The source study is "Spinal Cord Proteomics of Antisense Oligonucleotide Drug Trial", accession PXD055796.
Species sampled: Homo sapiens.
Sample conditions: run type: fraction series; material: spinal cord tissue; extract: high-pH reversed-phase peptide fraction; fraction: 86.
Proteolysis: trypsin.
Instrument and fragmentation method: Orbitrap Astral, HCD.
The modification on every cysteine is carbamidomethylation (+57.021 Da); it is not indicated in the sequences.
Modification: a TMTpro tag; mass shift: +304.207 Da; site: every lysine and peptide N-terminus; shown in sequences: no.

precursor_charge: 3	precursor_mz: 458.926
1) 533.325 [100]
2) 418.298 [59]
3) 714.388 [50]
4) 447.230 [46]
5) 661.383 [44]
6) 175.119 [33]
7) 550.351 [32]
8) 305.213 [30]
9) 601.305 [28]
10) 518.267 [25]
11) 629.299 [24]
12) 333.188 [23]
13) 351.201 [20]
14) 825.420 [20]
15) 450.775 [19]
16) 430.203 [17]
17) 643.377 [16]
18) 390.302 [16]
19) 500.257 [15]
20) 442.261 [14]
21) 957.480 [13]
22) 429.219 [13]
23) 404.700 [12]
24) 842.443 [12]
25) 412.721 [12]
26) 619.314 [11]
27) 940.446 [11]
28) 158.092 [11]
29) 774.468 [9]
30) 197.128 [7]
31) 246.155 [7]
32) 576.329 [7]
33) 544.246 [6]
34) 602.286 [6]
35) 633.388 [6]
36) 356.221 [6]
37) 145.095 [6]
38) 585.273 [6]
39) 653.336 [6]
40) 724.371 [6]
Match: LDQLT(-h2o)ANSAR, probability 90%
Modified residues: dehydration on T5
Elemental formula: C52[13C]7H100N16[15N]2O19
Calculated mass: 1373.7588 Da
Intensity explained: 77%
Bond coverage: 9 of 9
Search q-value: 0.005
Taxon: Homo sapiens
Neutral mass: 1373.756 Da
What each peak is:
1) 533.325 [100] [b2]
2) 418.298 [59] [b1]
3) 714.388 [50] [y7]
4) 447.230 [46] [y4]
5) 661.383 [44] [b3]
6) 175.119 [33] [y1]
7) 550.351 [32] [?]
8) 305.213 [30] [intact tag]
9) 601.305 [28] [y6]
10) 518.267 [25] [y5]
11) 629.299 [24] [?]
12) 333.188 [23] [y3]
13) 351.201 [20] [?]
14) 825.420 [20] [y8-NH3]
15) 450.775 [19] [?]
16) 430.203 [17] [y4-NH3]
17) 643.377 [16] [b3-H2O]
18) 390.302 [16] [a1]
19) 500.257 [15] [y5-H2O]
20) 442.261 [14] [?]
21) 957.480 [13] [y9]
22) 429.219 [13] [y4-H2O]
23) 404.700 [12] [?]
24) 842.443 [12] [y8]
25) 412.721 [12] [y8-H2O^2]
26) 619.314 [11] [?]
27) 940.446 [11] [y9-NH3]
28) 158.092 [11] [y1-NH3]
29) 774.468 [9] [b4]
30) 197.128 [7] [internal LT(-h2o)]
31) 246.155 [7] [y2]
32) 576.329 [7] [?]
33) 544.246 [6] [?]
34) 602.286 [6] [?]
35) 633.388 [6] [a3]
36) 356.221 [6] [?]
37) 145.095 [6] [?]
38) 585.273 [6] [?]
39) 653.336 [6] [?]
40) 724.371 [6] [?]